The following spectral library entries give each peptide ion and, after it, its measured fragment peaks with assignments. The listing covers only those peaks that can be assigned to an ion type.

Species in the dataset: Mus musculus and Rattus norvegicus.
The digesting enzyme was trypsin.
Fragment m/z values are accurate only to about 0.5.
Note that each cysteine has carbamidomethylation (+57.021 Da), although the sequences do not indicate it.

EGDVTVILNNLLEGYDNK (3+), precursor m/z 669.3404
| 261.17 | 8 | = y2,
| 376.15 | 16 | = y3,
| 484.22 | 23 | = b5-H2O,
| 539.29 | 10 | = y4,
| 583.27 | 29 | = b6-H2O,
| 590.49 | 21 | = y10++,
| 596.22 | 71 | = y5,
| 597.28 | 25 | = y5 M+1,
| 601.32 | 18 | = b6,
| 641.43 | 20 | = b12++,
| 696.33 | 27 | = b7-H2O,
| 697.40 | 13 | = b7-H2O M+1,
| 703.32 | 37 | = y12++,
| 714.35 | 36 | = b7,
| 725.31 | 89 | = y6,
| 726.31 | 22 | = y6 M+1,
| 753.10 | 27 | = y13++,
| 803.65 | 18 | = y14++,
| 821.35 | 8 | = y7-NH3,
| 827.57 | 17 | = b8,
| 838.37 | 100 | = y7,
| 839.50 | 32 | = y7 M+1,
| 939.29 | 10 | = y17++,
| 1055.63 | 17 | = b10,
| 1056.60 | 10 | = b10 M+1,
| 1150.60 | 9 | = b11-H2O,
| 1168.67 | 27 | = b11,
| 1169.64 | 9 | = b11 M+1,
| 1179.56 | 8 | = y10
How sure: very high, 99%